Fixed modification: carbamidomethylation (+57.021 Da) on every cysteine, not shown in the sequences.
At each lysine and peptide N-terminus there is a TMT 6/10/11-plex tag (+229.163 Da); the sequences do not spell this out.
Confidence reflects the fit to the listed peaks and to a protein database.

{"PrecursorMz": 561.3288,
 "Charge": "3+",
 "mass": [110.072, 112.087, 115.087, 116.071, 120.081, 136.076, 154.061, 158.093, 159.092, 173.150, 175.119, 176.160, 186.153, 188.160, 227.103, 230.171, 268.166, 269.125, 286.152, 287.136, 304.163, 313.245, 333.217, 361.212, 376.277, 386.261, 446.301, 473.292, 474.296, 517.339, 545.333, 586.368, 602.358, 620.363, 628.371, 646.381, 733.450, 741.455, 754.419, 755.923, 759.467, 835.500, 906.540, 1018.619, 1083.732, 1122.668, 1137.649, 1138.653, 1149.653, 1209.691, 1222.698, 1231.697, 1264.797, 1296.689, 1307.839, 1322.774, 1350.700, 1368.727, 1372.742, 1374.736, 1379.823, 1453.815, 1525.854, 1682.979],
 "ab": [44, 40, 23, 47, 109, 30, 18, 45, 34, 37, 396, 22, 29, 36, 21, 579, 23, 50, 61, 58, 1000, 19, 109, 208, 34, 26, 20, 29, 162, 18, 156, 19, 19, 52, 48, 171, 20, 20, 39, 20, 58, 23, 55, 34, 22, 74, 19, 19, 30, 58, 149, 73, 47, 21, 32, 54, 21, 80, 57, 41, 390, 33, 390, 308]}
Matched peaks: 112.087 = imm(R-NH3) | 120.081 = imm(F) | 158.093 = y1-NH3 | 175.119 = y1 | 230.171 = cleaved tag | 286.152 = y2-H2O | 287.136 = y2-NH3 | 304.163 = y2 | 333.217 = a1 | 361.212 = b1 | 446.301 = a2 | 473.292 = internal KD | 474.296 = b2 | 517.339 = a3 | 545.333 = b3 | 620.363 = internal FKD | 628.371 = b4-H2O | 646.381 = b4 | 733.450 = internal LFKD | 741.455 = b5-H2O | 759.467 = b5 | 906.540 = b6 | 1137.649 = y7 | 1138.653 = y7 isotope
Shortlist:
- MLATLFKDER - 99%
Elemental formula: C70[13C]8H130N16[15N]2O20S | Error: +0.4 ppm | Explained intensity: 58% | Cleavages seen: 8 of 9 | Protein: COP9 signalosome complex subunit 4 (COPS4, Q9BT78) | Protein positions: 245-254 | Species: Homo sapiens | Neutral mass: 1680.965 Da | Order not fixed by the main ion series: K7-D8

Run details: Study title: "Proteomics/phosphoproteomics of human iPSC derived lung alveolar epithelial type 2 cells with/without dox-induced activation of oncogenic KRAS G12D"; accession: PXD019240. The sample was sourced from Homo sapiens. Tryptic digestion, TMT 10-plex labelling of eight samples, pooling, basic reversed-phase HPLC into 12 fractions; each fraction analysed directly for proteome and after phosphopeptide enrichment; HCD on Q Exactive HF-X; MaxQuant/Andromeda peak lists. Conditions of this sample: strain: iPSC line with NKX2-1 GFP and SFTPC tdTomato reporters; material: iPSC-derived alveolar epithelial type 2 cells; genotype: doxycycline-inducible KRAS G12D in AAVS1; extract: whole proteome; tmt mix: doxycycline vs vehicle. Cleaved with trypsin. MS used: Q Exactive HF-X. Fragments with a clear isotope pattern were recalculated as singly charged ions.